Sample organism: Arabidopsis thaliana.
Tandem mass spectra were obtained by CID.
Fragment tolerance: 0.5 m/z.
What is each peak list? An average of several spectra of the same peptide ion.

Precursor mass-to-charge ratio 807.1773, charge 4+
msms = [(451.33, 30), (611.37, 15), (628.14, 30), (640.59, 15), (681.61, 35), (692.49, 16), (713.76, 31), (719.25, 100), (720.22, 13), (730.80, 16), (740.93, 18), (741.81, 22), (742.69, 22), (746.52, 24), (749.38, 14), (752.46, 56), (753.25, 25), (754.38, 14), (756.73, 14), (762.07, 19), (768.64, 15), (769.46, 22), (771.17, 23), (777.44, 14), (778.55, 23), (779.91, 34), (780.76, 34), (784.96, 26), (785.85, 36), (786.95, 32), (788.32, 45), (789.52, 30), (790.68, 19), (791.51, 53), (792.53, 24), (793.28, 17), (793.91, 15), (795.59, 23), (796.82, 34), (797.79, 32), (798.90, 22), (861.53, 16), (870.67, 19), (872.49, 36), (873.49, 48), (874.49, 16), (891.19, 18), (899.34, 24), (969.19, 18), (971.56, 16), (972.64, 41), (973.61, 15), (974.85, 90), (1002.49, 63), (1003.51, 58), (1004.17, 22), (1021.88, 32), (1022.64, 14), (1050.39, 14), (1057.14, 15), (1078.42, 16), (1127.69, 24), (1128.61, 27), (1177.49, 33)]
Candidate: [+304.2054]-K[+304.2054]IWAFGPETTGPNM[+15.9949]VVDM[+15.9949]C[+57.0215]K[+304.2054]
Estimated confidence: 0.95
Explained intensity: 19%
Bonds covered: 9 of 19
Protein: Elongation factor 2 (LOS1, Q9ASR1)
Protein positions: 633-652
Residues the ladder does not order: K1-F5, G6-E8, P12-M14, D17-M18
Marked peaks:
  451.33 y1
  611.37 y2
  873.49 y4
  972.64 y5
  628.14 b5(2+)
  769.46 b8(2+)
  870.67 b10(2+)
  899.34 b11(2+)
  1078.42 b14(2+)
  1127.69 b15(2+)
  1177.49 b16(2+)
  874.49 y4 iso1
  973.61 y5 iso1